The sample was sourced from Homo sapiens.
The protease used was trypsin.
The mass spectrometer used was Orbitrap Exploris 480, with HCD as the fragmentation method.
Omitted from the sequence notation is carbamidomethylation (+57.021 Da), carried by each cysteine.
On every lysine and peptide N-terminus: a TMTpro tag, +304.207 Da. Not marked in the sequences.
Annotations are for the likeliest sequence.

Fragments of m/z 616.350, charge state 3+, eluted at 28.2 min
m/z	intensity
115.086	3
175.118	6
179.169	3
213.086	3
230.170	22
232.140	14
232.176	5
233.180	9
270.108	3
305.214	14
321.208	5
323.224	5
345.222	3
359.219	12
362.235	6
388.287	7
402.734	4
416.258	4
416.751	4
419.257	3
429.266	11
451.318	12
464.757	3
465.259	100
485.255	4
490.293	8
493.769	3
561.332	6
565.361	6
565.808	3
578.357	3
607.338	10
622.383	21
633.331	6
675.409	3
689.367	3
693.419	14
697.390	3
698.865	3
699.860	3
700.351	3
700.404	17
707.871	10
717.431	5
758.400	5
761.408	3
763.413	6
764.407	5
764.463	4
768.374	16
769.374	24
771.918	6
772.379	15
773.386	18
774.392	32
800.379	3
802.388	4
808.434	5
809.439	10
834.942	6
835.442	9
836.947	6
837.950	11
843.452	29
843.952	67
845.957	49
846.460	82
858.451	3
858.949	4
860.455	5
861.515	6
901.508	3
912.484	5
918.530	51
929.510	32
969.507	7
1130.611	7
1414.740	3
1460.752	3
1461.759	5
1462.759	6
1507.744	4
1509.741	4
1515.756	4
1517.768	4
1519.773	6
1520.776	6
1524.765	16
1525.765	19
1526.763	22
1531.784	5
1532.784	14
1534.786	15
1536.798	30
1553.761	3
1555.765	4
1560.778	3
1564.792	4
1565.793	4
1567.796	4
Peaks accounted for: 270.108 is internal-PN[+0.9840]G, 305.214 is intact tag, 359.219 is b5^2, 362.235 is b1, 419.257 is b2, 451.318 is y1, 465.259 is b7^2, 485.255 is b8-NH3^2, 490.293 is b3, 493.769 is b8^2, 561.332 is b4, 565.361 is y2, 565.808 is y9^2, 622.383 is y3, 633.331 is b12-NH3^2, 675.409 is y4-H2O, 693.419 is y4, 698.865 is b13^2, 700.404 is b5-NH3, 717.431 is b5, 764.463 is y5, 861.515 is y6, 901.508 is y7-NH3, 912.484 is b7-NH3, 918.530 is y7, 929.510 is b7, 969.507 is b8-NH3, 1130.611 is y9
Sequences that fit:
1) GGAARPN[+0.9840]GPAAGNK | 98%
Molecular formula: C66[13C]14H133N21[15N]4O24
Theoretical neutral mass: 1846.0306 Da
Bonds covered: 12 of 13
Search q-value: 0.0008
Taxon: Homo sapiens
Measured neutral mass: 1846.028 Da